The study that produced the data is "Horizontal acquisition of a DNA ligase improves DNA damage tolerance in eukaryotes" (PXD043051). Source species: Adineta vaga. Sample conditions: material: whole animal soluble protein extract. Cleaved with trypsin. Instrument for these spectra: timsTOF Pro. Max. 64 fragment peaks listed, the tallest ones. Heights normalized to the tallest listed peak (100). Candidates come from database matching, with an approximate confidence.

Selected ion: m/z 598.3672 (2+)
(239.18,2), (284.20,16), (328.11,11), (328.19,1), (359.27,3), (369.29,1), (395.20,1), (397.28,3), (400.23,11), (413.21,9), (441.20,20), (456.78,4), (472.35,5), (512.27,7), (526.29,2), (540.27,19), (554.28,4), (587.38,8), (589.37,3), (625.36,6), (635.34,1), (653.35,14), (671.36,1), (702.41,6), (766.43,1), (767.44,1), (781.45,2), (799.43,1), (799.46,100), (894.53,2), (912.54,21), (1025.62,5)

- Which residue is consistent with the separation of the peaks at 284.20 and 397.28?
  For a gap of 113.08, the match is leucine or isoleucine (L/I), with residue mass 113.08.

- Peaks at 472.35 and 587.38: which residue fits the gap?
  Gap: 115.03 | Match: aspartate (D) | Residue mass: 115.03

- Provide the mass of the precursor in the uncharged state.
  Applying (m/z − 1.00728) × 2 yields 1194.720 Da.

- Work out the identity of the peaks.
  359.27 → y3+ +VLK
472.35 → y4+ +L
587.38 → y5+ +D
702.41 → y6+ +D
799.46 → y7+ +P
400.23 → y7++
912.54 → y8+ +L
456.78 → y8++
1025.62 → y9+ +L
284.20 → b3+ +GLL
397.28 → b4+ +L
781.45 → y7-H2O+
894.53 → y8-H2O+
369.29 → a4+
328.11 → internal PDD
328.19 → internal DLV
441.20 → internal LPDD
540.27 → internal PDDLV
653.35 → internal PDDLVL

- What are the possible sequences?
  1. GLLLPDDLVLK: confident

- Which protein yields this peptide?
  GTP:AMP phosphotransferase, mitochondrial (IZO911_LOCUS15618, A0A814FEQ1, Adineta steineri), residues 62 to 72; the same sequence is also encoded elsewhere (other genes: 1).

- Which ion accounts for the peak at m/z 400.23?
  At m/z 400.23 the ion is y7++, which denotes the last 7 residues (PDDLVLK), charge 2+.